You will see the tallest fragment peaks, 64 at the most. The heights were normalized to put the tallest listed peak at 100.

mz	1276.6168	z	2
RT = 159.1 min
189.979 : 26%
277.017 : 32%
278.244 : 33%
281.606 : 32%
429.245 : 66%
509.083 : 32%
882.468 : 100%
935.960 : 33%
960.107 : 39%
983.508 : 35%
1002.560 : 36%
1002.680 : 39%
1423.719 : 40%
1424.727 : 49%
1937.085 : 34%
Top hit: ELSM(ox)LNYFDPETLTPDIQPNAK
Match confidence: tentative
Close rivals: n/a
Observed mass: 2551.219 Da
What each peak is:
y4 429.245
y8 882.468
y9 983.508
y13 1423.719
y13 13C 1424.727

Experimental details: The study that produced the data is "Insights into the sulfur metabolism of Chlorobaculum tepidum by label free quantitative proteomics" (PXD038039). organism=Chlorobaculum tepidum TLS. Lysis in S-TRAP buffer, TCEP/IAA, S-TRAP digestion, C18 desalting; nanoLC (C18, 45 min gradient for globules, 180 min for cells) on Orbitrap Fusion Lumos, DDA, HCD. Experimental condition: material: whole cell lysate; time: 40 hours post incubation. Protein cleavage by trypsin. Peptides were fragmented with HCD.